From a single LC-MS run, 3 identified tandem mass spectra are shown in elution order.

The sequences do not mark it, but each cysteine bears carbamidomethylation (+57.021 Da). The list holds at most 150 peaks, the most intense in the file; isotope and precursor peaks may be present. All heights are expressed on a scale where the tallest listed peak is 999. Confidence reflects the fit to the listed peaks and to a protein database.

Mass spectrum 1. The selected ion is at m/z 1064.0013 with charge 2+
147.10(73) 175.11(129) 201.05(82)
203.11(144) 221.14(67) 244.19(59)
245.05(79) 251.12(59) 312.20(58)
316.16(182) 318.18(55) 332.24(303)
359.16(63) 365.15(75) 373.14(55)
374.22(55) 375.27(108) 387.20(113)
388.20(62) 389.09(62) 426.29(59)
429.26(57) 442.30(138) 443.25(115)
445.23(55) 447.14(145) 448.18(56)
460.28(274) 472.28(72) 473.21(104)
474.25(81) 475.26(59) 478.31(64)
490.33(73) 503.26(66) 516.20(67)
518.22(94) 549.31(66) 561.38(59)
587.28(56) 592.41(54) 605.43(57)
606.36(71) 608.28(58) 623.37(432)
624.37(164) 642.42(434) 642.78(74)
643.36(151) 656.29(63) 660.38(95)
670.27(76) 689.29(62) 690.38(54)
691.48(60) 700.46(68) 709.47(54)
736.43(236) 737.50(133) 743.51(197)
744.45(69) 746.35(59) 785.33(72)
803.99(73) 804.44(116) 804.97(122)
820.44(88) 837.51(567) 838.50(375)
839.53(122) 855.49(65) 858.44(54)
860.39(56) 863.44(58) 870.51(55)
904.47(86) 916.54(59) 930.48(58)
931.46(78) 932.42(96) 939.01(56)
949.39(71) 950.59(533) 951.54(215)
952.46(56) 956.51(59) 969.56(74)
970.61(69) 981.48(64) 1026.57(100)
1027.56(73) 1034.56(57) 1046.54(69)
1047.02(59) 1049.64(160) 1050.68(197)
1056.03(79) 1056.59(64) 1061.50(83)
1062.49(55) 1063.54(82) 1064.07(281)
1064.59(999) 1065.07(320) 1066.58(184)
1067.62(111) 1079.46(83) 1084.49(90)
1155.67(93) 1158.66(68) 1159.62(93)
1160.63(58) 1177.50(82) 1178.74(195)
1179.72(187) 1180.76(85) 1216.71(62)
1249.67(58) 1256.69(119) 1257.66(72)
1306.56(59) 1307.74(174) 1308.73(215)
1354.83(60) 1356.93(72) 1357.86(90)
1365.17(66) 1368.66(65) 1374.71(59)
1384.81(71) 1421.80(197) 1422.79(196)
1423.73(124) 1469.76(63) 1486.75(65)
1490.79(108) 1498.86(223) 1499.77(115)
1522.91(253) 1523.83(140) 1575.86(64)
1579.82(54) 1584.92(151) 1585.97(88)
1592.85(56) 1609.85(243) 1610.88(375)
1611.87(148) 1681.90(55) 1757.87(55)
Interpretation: MAEDASTNEEVITLYQGQK
Assignment confidence: 99%
Modifications: none; Calculated monoisotopic mass: 2125.9838 Da; Mass error: +2.0 ppm; Matched intensity: 36%; Bonds covered: 15 of 18; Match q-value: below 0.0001; Protein: DNA ligase (lig, A9A3K1); Position in protein: 561-579; Species: Nitrosopumilus maritimus
Peaks accounted for: 147.10 [y1]; 332.24 [y3]; 460.28 [y4]; 623.37 [y5]; 736.43 [y6]; 837.51 [y7]; 950.59 [y8]; 1049.64 [y9]; 1178.74 [y10]; 1307.74 [y11]; 1421.80 [y12]; 1522.91 [y13]; 1609.85 [y14]; 203.11 [b2]; 447.14 [b4]; 518.22 [b5]; 949.39 [b9]; 1177.50 [b11]; 442.30 [y4-H2O]; 606.36 [y5-NH3]; 1592.85 [y14-NH3]; 429.26 [b4-H2O]; 587.28 [b6-H2O]; 931.46 [b9-H2O]; 932.42 [b9-NH3]; 1486.75 [b14-H2O]; 175.11 [a2]; 490.33 [a5]; 820.44 [b8 or y7-NH3]; 448.18 [b4 M+1]; 624.37 [y5 M+1]; 737.50 [y6 M+1]; 838.50 [y7 M+1]; 951.54 [y8 M+1]; 1422.79 [y12 M+1]; 1523.83 [y13 M+1]

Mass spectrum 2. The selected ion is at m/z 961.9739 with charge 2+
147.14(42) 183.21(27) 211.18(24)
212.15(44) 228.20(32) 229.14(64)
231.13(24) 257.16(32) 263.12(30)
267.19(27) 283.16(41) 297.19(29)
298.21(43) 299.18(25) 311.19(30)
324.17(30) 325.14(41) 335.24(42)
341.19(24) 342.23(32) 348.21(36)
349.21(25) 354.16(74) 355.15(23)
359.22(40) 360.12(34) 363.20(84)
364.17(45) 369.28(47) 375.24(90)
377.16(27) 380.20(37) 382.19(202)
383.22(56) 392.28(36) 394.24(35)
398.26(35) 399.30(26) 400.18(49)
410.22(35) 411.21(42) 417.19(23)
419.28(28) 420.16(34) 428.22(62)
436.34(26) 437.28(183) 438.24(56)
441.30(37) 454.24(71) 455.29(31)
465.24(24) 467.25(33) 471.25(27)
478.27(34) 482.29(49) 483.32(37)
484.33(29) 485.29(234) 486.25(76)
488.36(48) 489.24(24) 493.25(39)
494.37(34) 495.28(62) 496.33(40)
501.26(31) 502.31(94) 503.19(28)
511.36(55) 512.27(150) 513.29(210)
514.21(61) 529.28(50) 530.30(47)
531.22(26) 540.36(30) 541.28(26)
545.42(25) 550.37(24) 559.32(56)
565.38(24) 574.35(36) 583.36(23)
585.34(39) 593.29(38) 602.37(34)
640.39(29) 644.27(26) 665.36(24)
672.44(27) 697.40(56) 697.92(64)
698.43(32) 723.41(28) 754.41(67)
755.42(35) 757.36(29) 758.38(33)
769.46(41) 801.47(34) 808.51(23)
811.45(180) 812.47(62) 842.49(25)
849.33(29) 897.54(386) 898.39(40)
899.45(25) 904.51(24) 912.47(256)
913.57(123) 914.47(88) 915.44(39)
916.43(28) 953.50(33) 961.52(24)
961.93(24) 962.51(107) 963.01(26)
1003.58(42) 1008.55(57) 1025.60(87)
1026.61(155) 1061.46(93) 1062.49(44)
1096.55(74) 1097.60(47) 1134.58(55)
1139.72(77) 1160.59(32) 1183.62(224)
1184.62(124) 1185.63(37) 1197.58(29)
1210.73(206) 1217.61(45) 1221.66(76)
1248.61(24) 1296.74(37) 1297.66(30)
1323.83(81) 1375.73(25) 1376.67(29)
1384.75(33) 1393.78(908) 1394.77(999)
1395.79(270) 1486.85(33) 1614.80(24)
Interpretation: GMGNGLPISAITGPSEYMK
Assignment confidence: 99%
Modifications: none; Calculated monoisotopic mass: 1921.9278 Da; Mass error: +2.8 ppm; Matched intensity: 30%; Bonds covered: 11 of 18; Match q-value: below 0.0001; Protein: Aminotransferase class-III (Nmar_0148, A9A1S7); Position in protein: 261-279; Species: Nitrosopumilus maritimus
Peaks accounted for: 147.14 [y1]; 441.30 [y3]; 754.41 [y6]; 811.45 [y7]; 912.47 [y8]; 1025.60 [y9]; 1096.55 [y10]; 1183.62 [y11]; 1296.74 [y12]; 1393.78 [y13]; 417.19 [b5]; 1008.55 [y9-NH3]; 1375.73 [y13-H2O]; 228.20 [b3-H2O]; 342.23 [b4-H2O]; 400.18 [b5-NH3]; 512.27 [b6-H2O]; 513.29 [b6-NH3]; 723.41 [b8-NH3]; 502.31 [a6]; 514.21 [b6-NH3 M+1]; 755.42 [y6 M+1]; 812.47 [y7 M+1]; 913.57 [y8 M+1]; 1097.60 [y10 M+1]; 1184.62 [y11 M+1]; 1297.66 [y12 M+1]

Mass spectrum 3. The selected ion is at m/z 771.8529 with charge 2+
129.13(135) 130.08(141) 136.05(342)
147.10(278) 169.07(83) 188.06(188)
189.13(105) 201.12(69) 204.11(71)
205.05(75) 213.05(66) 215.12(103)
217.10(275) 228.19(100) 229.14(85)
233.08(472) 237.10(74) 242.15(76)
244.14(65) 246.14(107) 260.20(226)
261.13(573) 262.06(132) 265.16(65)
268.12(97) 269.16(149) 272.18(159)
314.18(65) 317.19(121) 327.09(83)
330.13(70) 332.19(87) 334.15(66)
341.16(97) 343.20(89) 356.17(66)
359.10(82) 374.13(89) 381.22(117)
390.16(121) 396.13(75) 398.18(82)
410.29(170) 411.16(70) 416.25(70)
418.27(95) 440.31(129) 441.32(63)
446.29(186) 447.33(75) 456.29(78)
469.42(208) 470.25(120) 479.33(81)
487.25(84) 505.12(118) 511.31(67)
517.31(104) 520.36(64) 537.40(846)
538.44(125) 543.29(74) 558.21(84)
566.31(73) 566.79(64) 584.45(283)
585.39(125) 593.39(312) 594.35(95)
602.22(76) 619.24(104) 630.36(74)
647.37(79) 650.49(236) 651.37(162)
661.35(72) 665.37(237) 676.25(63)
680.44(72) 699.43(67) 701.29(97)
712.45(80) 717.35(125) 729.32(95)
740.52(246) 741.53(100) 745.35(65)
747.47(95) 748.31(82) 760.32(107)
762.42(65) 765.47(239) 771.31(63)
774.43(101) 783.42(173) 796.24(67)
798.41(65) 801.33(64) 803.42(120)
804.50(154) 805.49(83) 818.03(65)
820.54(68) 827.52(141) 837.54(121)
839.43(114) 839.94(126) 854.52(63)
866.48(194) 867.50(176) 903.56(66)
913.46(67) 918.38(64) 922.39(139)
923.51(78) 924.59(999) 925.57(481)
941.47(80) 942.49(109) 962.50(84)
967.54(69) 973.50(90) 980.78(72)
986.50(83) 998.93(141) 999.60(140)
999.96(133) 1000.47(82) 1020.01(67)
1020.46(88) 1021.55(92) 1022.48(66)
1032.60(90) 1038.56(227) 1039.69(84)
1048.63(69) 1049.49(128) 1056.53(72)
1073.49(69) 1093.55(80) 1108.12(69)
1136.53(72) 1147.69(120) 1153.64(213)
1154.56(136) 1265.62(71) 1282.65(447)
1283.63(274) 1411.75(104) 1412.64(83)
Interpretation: MEEDNPSFFWIK
Assignment confidence: 99%
Modifications: none; Calculated monoisotopic mass: 1541.6861 Da; Mass error: +3.4 ppm; Matched intensity: 34%; Bonds covered: 11 of 11; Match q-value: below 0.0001; Protein: Fibrillarin-like rRNA/tRNA 2'-O-methyltransferase (flpA, A9A3M6); Position in protein: 1-12; Species: Nitrosopumilus maritimus
Peaks accounted for: 147.10 [y1]; 260.20 [y2]; 446.29 [y3]; 593.39 [y4]; 740.52 [y5]; 827.52 [y6]; 924.59 [y7]; 1038.56 [y8]; 1153.64 [y9]; 1282.65 [y10]; 1411.75 [y11]; 261.13 [b2]; 390.16 [b3]; 505.12 [b4]; 619.24 [b5]; 803.42 [b7]; 129.13 [y1-H2O]; 130.08 [y1-NH3]; 242.15 [y2-H2O]; 1021.55 [y8-NH3]; 1136.53 [y9-NH3]; 487.25 [b4-H2O]; 602.22 [b5-NH3]; 233.08 [a2]; 447.33 [y3 M+1]; 594.35 [y4 M+1]; 741.53 [y5 M+1]; 925.57 [y7 M+1]; 1022.48 [y8-NH3 M+1]; 1039.69 [y8 M+1]; 1154.56 [y9 M+1]; 1412.64 [y11 M+1]

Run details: The sample derives from Nitrosopumilus maritimus SCM1. Sample conditions: strain: SCM1; material: whole cells; medium: trace metal clean medium with 1 mM ammonia. The digesting enzyme was trypsin. The instrument was Orbitrap Fusion. Fragment masses are of low resolution, good to about 0.5 m/z.